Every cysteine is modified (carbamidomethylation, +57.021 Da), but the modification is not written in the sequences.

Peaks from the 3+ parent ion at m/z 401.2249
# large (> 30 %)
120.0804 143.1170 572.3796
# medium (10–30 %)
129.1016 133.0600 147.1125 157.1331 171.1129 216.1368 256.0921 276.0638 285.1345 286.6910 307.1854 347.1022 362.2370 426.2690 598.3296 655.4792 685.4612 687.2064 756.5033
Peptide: GLDCALPISKK (99%)
Mods: only the fixed ones | Molecular formula: C52H92N14O16S | Intensity explained: 65% | Bond coverage: 6 of 10 | Protein match: Delta-like protein (dsl-3, Q95Y10) | Position in protein: 160-170 | Species: Caenorhabditis elegans | Observed mass: 1200.653 Da | Residues the ladder does not order: G1-L2, D3-C4, P7-I8, S9-K10
Fragment matches: y1-H2O 129.1016; a2 143.1170; y1 147.1125; b2 171.1129; int. DC 276.0638; y5(2+) 286.6910; int. DCA 347.1022; y3 362.2370; int. PISK 426.2690; y5 572.3796; y6 685.4612; y7 756.5033

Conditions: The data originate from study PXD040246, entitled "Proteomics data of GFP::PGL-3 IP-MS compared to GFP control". The material is from Caenorhabditis elegans. The digestion used trypsin. The instrument was Orbitrap Exploris 480, and the fragmentation method was HCD.